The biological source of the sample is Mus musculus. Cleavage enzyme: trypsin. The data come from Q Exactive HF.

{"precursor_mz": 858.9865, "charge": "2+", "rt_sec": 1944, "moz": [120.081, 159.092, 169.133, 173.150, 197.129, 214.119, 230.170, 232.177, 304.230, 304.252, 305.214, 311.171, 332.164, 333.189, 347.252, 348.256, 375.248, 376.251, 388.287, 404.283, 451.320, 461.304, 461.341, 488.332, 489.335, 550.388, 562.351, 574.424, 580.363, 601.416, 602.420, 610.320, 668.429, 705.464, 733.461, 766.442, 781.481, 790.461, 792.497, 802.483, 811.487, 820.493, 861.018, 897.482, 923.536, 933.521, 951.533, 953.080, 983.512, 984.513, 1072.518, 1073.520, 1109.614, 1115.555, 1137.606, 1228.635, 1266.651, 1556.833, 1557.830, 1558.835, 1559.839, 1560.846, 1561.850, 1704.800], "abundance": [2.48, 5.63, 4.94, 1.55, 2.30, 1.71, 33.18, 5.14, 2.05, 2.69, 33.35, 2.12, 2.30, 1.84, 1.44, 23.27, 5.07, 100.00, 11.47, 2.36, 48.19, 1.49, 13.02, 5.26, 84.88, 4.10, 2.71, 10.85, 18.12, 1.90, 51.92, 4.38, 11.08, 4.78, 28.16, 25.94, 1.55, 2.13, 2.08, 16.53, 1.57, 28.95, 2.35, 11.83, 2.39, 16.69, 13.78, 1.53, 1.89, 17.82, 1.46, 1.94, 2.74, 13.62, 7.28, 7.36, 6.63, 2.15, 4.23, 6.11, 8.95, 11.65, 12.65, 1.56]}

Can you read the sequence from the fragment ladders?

In neutral form, the 2+ precursor at m/z 858.9865 has a mass of 1715.958 Da.

From the C-terminus, the y series, with water plus one proton (19.018) as its origin:
y1 451.320: +432.302 = K(+304.21)
y2 580.363: +129.043 = E
y3 766.442: +186.079 = W
y4 897.482: +131.040 = M
y5 984.513: +87.031 = S
y6 1115.555: +131.042 = M
y7 1228.635: +113.080 = L/I
Beyond the last y ion, up to the whole peptide (MH+): 488.33 = tentatively A + L/I, after taking off the terminal +304.21, order unknown

b ladder as read from the N-terminus, with a proton (1.007) as the base:
b1 376.251: +375.244 = A with the terminal +304.21
b2 489.335: +113.084 = L/I
b3 602.420: +113.085 = L/I
b4 733.461: +131.041 = M
b5 820.493: +87.032 = S
b6 951.533: +131.040 = M
b7 1137.606: +186.073 = W
b8 1266.651: +129.045 = E
Taking water and the last b ion from MH+ leaves 432.30 = K(+304.21)

Match: (tmtpro)-AIIMSMWEK(tmtpro), calculated mass 1715.960 Da. The ladders do not distinguish L from I.

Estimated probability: 99%
Marked peaks:
159.092 imm(W)
305.214 whole tag
332.164 int. IMS
348.256 a_1
376.251 b_1
451.320 y_1
461.341 a_2
489.335 b_2
562.351 y_2-H2O
574.424 a_3
580.363 y_2
602.420 b_3
705.464 a_4
733.461 b_4
766.442 y_3
792.497 a_5
802.483 b_5-H2O
820.493 b_5
897.482 y_4
923.536 a_6
933.521 b_6-H2O
951.533 b_6
984.513 y_5
1109.614 a_7
1115.555 y_6
1137.606 b_7
1228.635 y_7
1266.651 b_8